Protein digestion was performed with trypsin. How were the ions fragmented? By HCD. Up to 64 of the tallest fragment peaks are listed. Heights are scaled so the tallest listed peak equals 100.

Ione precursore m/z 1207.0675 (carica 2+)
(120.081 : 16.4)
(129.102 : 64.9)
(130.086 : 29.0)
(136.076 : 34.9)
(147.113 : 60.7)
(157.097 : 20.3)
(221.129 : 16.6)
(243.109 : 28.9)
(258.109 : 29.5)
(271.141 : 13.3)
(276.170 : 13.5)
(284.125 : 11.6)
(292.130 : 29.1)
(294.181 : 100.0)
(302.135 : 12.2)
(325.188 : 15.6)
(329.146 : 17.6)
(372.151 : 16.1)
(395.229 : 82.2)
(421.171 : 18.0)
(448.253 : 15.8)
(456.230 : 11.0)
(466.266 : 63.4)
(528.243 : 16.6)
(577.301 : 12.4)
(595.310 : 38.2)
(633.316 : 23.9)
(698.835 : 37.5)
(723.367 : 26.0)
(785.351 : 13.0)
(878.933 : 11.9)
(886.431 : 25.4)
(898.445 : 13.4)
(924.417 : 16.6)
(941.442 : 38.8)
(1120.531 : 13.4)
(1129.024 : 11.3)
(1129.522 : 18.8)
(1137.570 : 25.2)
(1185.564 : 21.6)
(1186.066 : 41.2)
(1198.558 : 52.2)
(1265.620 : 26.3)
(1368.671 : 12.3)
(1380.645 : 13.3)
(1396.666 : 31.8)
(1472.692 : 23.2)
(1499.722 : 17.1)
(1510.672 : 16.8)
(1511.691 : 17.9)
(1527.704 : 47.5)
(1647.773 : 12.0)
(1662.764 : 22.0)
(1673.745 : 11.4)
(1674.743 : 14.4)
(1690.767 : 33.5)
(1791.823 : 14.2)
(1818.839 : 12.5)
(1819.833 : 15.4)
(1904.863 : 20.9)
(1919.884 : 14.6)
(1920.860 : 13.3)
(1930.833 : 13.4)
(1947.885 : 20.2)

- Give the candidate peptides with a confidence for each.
  (carb)-INQEEQRPVQMMYQEATFK
Certainty: almost certain, 99%

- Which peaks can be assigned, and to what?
  147.113 y1
294.181 y2
395.229 y3
466.266 y4
595.310 y5
723.367 y6
886.431 y7
1472.692 y12
878.933 y14^2
1129.024 y18^2
157.097 b1
271.141 b2
528.243 b4
785.351 b6
941.442 b7
1137.570 b9
1265.620 b10
633.316 b10^2
1396.666 b11
698.835 b11^2
1527.704 b12
1690.767 b13
1818.839 b14
1947.885 b15
130.086 y1-17
276.170 y2-18
448.253 y4-18
577.301 y5-18
924.417 b7-17
1120.531 b9-17
1510.672 b12-17
1673.745 b13-17
1930.833 b15-17
129.102 a1
1368.671 a11
1662.764 a13
1919.884 a15
1198.558 precursor-17^2
243.109 internal NQ
258.109 internal QE
284.125 internal EAT-18
292.130 internal YQ
302.135 internal EAT
325.188 internal PVQ
329.146 internal QEA
372.151 internal NQE
421.171 internal YQE
456.230 internal PVQM
120.081 immonium F
136.076 immonium Y
1129.522 y18^2 M+1
1674.743 b13-17 M+1
1819.833 b14 M+1

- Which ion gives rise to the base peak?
  m/z 294.181 = y2; the last 2 residues (FK), charge 1+.